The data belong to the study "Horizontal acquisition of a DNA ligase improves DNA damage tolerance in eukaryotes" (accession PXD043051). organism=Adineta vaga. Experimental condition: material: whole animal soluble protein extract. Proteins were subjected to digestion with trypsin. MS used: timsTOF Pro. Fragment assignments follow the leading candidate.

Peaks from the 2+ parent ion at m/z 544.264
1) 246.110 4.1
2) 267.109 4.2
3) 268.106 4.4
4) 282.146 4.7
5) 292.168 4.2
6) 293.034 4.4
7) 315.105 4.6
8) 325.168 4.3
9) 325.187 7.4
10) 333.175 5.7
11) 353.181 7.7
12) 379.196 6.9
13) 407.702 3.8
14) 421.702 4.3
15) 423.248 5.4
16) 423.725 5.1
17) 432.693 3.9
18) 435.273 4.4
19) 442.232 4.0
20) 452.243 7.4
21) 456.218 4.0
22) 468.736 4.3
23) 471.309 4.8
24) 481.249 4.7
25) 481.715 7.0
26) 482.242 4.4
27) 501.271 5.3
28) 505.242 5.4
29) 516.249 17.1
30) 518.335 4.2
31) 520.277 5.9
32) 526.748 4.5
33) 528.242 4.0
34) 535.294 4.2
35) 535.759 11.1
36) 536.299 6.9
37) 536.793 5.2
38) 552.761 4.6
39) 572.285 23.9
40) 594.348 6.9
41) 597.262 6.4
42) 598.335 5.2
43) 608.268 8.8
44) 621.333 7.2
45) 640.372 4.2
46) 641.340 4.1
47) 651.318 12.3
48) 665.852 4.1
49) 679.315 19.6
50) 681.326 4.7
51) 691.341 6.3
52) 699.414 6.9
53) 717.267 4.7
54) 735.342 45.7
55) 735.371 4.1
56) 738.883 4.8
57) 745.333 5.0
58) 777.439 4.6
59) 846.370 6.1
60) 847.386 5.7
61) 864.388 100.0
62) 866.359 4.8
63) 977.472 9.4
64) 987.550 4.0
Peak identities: nothing assigned
Peptide matches: unidentified
Precursor neutral mass: 1086.513 Da